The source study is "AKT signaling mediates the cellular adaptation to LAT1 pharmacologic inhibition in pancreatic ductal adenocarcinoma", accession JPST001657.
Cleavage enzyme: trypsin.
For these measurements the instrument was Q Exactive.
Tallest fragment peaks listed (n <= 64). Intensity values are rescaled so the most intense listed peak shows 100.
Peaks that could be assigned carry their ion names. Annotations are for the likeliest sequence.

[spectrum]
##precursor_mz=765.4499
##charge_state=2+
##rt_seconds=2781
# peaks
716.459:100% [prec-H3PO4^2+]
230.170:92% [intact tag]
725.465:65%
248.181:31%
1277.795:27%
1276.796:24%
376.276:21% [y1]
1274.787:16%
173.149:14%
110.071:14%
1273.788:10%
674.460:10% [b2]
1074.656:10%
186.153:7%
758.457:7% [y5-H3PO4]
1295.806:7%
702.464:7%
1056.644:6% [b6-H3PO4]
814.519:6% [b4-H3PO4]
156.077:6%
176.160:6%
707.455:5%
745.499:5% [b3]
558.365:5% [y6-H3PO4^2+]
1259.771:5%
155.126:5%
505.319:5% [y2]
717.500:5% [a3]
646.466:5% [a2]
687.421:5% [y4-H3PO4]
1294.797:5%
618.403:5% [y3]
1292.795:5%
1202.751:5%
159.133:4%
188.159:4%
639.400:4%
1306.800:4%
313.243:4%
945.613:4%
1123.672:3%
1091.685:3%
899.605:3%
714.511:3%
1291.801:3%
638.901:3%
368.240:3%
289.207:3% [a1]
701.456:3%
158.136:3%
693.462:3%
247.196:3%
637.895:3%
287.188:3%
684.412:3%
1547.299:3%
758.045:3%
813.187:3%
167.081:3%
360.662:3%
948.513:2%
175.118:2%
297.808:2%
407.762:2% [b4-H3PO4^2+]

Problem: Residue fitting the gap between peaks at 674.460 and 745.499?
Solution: The gap equals 71.039 and corresponds to alanine (A), which has a residue mass of 71.037.

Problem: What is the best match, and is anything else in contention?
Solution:
1. [TMT6plex]-SK[TMT6plex]AS[Phospho]LEK[TMT6plex] - 99%

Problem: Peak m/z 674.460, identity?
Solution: The ion b2 gives the peak at m/z 674.460; it corresponds to the first 2 residues (SK), charge 1+.